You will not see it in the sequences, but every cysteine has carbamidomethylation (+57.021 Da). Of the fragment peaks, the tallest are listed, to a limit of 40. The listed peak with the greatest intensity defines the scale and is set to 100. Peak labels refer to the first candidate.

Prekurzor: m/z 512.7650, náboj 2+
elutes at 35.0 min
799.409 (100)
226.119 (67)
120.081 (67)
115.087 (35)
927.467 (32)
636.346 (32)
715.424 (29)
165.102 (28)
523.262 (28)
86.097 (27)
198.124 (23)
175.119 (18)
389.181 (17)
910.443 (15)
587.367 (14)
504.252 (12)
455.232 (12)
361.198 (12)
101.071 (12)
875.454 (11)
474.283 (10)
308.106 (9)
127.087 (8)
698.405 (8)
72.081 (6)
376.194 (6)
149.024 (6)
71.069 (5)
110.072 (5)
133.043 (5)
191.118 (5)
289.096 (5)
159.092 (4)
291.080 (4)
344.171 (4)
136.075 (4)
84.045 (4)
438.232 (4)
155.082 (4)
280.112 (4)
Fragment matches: y1 = 175.119; y3 = 376.194; y4 = 523.262; y5 = 636.346; y6 = 799.409; y7 = 927.467; b2 = 226.119; b3 = 389.181; y7-NH3 = 910.443; y7-H2O^2 = 455.232; a2 = 198.124; parent-NH3^2 = 504.252; imm Q-NH3 = 84.045; imm L/I = 86.097; imm Q = 101.071; imm F = 120.081; imm Y = 136.075
Proposed peptide: PQYIFNSR
Posterior probability: 99%
Formula: C47H69N13O13
Theoretical neutral mass: 1023.5138 Da
Precursor mass error: +1.6 ppm
Matched intensity: 68%
Bond coverage: 6 of 7
Source protein: Eukaryotic translation initiation factor 5B (EIF5B, O60841)
Location: 1098-1105
Precursor neutral mass: 1023.515 Da
Residues whose order the peaks leave open: N6-S7
Likely co-fragmented peptide: FCQLLWR [z=2] - b2 = 308.106; y2 = 361.198; y3 = 474.283; y4 = 587.367; y5 = 715.424; y6 = 875.454

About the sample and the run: Taxon: Homo sapiens. Experimental condition: run type: fraction series; strain: MHCC97H; material: cells; health: hepatocellular carcinoma; method: Q Exactive, data-dependent LC-MS/MS; fraction: fraction 20. Dissociation method: HCD.